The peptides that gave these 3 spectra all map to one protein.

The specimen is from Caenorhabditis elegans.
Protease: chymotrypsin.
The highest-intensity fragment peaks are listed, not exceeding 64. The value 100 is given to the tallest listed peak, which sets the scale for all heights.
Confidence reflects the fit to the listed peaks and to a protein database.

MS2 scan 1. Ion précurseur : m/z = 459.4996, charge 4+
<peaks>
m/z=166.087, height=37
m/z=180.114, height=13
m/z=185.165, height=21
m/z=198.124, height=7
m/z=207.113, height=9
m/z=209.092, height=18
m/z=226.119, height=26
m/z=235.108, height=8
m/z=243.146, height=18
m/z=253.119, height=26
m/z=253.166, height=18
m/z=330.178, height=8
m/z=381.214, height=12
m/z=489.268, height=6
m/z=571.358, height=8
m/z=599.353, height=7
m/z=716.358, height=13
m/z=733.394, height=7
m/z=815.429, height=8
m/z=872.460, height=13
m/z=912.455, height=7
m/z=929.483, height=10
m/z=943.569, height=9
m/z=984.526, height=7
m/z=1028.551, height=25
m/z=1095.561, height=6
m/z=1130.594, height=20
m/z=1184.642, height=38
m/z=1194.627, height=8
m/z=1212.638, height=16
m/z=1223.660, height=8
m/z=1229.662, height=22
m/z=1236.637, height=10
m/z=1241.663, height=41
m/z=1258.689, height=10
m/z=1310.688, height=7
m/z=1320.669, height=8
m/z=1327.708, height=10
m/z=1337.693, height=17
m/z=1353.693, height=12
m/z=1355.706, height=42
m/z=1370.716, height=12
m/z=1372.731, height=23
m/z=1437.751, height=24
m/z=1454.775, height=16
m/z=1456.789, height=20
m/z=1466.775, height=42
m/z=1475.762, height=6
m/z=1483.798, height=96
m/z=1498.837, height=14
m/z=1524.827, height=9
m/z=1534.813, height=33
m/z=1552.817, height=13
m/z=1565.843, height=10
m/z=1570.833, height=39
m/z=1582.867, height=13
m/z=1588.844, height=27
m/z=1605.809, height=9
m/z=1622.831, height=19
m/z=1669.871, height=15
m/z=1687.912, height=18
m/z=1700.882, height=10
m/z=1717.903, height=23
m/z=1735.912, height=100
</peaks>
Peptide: VLRTESERGPSKNKSF (0.99)
Annotated peaks:
* 1735.912 = y15
* 1184.642 = a11
* 166.087 = y1
* 253.119 = y2
* 1028.551 = b9
* 1437.751 = b13-NH3
* 1717.903 = y15-H2O
* 185.165 = a2
* 1622.831 = y14
* 1212.638 = b11
* 1454.775 = b13
* 1582.867 = b14
* 381.214 = y3
* 1236.637 = y11
* 1565.843 = b14-NH3
* 1605.809 = y14-NH3
* 571.358 = a5
* 1194.627 = b11-H2O
* 235.108 = y2-H2O
* 815.429 = b7
* 330.178 = int SKN
* 599.353 = b5

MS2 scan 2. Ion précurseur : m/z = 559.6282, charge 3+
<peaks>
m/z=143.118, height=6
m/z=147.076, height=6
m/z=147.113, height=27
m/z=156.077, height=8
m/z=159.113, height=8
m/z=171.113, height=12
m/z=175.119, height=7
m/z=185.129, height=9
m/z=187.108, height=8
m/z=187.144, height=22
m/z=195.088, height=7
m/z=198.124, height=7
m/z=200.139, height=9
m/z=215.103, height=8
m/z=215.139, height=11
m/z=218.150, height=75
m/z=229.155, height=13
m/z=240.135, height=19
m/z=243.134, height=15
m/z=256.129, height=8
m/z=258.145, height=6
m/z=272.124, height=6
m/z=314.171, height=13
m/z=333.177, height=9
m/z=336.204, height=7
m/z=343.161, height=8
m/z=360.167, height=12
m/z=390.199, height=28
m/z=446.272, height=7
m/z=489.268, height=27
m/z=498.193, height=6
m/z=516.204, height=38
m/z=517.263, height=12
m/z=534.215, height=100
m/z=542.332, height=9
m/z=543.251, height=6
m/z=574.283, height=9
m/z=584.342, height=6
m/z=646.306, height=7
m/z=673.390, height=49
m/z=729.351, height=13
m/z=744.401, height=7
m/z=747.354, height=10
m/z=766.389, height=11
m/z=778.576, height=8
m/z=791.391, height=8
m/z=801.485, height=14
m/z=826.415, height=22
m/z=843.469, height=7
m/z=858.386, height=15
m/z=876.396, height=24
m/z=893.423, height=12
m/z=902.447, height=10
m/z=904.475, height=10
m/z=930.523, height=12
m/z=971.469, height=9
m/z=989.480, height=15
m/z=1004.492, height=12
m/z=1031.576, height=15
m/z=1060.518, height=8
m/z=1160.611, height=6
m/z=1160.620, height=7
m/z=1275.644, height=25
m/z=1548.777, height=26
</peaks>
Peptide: KSSVDETEKLAVGDAK (0.99)
Annotated peaks:
* 218.150 = y2
* 673.390 = y7
* 390.199 = y4
* 489.268 = y5
* 147.113 = y1
* 1548.777 = y15
* 1275.644 = y12
* 876.396 = b8
* 240.135 = int EK-H2O
* 858.386 = b8-H2O
* 1031.576 = y10
* 801.485 = y8
* 171.113 = int AV
* 930.523 = y9
* 517.263 = b5
* 1004.492 = b9
* 747.354 = b7
* 200.139 = y2-H2O
* 333.177 = y3
* 185.129 = int LA
* 187.108 = int SV
* 343.161 = int AVGD
* 159.113 = int SV-CO
* 215.103 = int VD
* 1160.620 = y11
* 646.306 = b6
* 198.124 = b2-H2O
* 143.118 = int AV-CO
* 258.145 = int EK
* 272.124 = int VGD

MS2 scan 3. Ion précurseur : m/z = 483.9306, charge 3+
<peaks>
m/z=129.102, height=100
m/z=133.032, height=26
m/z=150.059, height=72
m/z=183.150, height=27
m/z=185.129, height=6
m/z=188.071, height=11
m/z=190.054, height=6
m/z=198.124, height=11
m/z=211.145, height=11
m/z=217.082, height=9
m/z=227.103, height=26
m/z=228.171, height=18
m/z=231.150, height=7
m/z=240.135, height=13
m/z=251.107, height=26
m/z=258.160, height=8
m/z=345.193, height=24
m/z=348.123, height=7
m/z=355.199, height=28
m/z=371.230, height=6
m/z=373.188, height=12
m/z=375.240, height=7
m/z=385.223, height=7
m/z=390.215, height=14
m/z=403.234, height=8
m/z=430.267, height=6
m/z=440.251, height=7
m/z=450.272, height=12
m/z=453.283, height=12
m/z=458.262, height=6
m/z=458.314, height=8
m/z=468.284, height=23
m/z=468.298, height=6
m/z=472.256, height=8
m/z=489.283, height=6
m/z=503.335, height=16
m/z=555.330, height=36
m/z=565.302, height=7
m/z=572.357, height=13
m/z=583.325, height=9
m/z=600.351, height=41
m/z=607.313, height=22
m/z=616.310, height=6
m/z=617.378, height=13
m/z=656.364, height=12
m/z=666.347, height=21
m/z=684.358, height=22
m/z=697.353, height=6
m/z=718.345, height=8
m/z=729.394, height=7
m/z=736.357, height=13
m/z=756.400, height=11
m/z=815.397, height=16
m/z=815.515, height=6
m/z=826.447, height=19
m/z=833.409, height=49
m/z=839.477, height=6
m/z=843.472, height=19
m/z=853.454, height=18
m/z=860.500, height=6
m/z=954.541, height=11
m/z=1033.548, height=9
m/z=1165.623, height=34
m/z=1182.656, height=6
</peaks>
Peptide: KVKFNPEKIDTM (0.98)
Annotated peaks:
* 150.059 = y1
* 833.409 = y7
* 355.199 = int PEK
* 251.107 = y2
* 468.284 = int PEKI
* 684.358 = int PEKIDT
* 607.313 = y5
* 843.472 = b7
* 826.447 = b7-NH3
* 228.171 = b2
* 815.397 = y7-H2O
* 503.335 = b4
* 390.215 = int KFN
* 617.378 = b5
* 736.357 = y6
* 211.145 = b2-NH3
* 954.541 = b8-NH3
* 718.345 = y6-H2O
* 375.240 = int VKF
* 348.123 = y3-H2O
* 371.230 = int EKI
* 1182.656 = b10-NH3
* 489.283 = int VKFN
* 458.262 = int KIDT

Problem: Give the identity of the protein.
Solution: Nop domain-containing protein (nol-58, O45012).

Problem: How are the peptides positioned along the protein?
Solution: KSSVDETEKLAVGDAK (77-92), KVKFNPEKIDTM (148-159), VLRTESERGPSKNKSF (393-408).

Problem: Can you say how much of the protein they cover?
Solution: 44/487 residues (9%).